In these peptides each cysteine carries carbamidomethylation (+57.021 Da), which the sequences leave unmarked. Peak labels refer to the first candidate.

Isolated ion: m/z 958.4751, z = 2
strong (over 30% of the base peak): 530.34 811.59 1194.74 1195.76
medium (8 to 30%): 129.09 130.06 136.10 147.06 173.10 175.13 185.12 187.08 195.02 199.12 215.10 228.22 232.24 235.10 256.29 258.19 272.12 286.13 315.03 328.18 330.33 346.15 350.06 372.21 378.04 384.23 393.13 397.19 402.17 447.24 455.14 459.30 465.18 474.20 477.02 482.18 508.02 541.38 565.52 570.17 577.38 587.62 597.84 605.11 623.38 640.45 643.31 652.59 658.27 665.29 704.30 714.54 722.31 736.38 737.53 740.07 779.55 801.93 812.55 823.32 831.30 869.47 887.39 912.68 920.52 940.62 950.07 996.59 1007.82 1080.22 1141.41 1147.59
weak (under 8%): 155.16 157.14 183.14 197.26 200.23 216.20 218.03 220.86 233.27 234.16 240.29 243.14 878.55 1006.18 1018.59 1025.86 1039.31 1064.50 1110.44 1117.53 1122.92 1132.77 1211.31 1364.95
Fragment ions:
- y1 +K, 147.06
- y3 +AQ, 346.15
- y4 +L, 459.30
- y5 +A, 530.34
- y6 +L, 643.31
- y7 +A, 714.54
- y8 +P, 811.59
- y10 +GQ, 996.59
- y12 +PT, 1194.74
- y12++, 597.84
- b4, 393.13
- b7 +DDV, 722.31
- b9 +PT, 920.52
- y1-H2O, 129.09
- y2-NH3, 258.19
- y3-H2O, 328.18
- b6-H2O, 605.11
- b7-H2O, 704.30
- a3, 218.03
- y8 13C, 812.55
- y12 13C, 1195.76
Suggested sequence: ASSM(+15.99)DDVPTGQPALALAQK (99%)
PTMs: oxidation on M4
Formula: C80H134N22O30S
Monoisotopic mass: 1914.9357 Da
Mass error: -0.0 ppm
Intensity explained: 34%
Cleavages seen: 10 of 18
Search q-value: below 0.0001
From protein: Nucleoside triphosphate pyrophosphohydrolase (mazG, A0R3C4)
Position in protein: 210-228
Taxon: Mycolicibacterium smegmatis

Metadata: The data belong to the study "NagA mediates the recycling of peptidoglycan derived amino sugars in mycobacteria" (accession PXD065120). Sampled organism(s): Mycolicibacterium smegmatis. Experimental condition: material: whole cells; medium: Middlebrook 7H9; time: mid-exponential phase (OD600 0.8); genotype: wild type. Digestion: trypsin. Instrument = Orbitrap Fusion. Low-resolution MS/MS; allow 0.5 m/z on fragment masses.